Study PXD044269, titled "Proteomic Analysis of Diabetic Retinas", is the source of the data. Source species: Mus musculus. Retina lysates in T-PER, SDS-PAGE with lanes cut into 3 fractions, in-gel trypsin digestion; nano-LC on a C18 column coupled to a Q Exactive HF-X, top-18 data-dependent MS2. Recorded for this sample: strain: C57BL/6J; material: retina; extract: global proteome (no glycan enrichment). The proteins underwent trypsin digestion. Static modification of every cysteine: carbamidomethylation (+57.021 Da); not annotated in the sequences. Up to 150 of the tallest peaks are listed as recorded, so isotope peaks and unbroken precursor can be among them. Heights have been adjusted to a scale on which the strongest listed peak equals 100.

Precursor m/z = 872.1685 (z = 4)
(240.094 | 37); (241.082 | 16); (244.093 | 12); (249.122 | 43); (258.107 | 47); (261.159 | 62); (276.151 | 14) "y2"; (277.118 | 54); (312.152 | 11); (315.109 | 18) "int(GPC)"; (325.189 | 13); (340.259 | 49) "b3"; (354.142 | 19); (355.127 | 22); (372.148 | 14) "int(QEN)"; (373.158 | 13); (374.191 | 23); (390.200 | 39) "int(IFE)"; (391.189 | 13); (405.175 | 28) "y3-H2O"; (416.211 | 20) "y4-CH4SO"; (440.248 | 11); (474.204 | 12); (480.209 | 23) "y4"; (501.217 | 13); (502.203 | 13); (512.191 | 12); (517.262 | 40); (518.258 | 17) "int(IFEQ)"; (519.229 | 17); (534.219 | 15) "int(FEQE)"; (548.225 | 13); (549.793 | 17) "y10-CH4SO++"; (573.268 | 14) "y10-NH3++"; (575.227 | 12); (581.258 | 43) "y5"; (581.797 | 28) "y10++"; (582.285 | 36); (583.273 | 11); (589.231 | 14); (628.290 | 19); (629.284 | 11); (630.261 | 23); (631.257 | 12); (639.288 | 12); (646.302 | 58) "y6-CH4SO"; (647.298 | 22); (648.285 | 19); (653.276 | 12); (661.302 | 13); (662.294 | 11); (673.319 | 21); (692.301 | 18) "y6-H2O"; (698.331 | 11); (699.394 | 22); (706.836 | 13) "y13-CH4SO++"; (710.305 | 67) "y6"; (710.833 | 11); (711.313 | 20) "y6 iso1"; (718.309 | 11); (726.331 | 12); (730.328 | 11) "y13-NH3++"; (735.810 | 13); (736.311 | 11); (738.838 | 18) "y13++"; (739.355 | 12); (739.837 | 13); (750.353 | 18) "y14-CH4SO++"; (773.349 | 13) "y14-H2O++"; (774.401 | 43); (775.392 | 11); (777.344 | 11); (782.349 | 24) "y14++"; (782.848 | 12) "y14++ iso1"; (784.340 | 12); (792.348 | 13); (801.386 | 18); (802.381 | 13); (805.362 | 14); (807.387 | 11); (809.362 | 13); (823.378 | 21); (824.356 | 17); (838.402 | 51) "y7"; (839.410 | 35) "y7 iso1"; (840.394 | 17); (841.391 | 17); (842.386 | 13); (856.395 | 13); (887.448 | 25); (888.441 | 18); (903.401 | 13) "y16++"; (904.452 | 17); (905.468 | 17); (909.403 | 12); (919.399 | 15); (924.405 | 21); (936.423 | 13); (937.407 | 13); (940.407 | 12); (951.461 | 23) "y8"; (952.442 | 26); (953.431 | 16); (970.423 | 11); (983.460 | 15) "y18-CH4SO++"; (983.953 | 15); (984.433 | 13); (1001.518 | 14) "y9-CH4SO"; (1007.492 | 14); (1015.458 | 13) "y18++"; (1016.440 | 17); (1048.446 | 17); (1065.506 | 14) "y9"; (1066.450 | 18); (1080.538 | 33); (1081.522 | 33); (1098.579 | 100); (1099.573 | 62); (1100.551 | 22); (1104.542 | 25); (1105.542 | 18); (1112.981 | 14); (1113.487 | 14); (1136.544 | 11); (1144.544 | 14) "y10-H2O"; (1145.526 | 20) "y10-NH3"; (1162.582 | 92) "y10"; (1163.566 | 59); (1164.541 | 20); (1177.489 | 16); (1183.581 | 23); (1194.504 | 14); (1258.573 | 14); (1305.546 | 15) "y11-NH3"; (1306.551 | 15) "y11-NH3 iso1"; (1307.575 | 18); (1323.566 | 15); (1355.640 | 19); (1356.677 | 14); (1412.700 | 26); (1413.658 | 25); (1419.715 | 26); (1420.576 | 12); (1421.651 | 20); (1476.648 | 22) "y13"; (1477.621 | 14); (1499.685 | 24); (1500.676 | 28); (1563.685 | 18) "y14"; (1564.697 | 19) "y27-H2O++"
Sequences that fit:
#1 IIIFEQENFQGHSHELSGPCPNLKETGM(+15.99)EK (90%)
Modifications: oxidation on M28
Calculated mass: 3484.6391 Da
Mass error: +1.6 ppm
Neutral mass: 3484.645 Da
Order taken from the database: F4-H12, S13-H14, E15-L16, G18-C20, G27-M28, E29-K30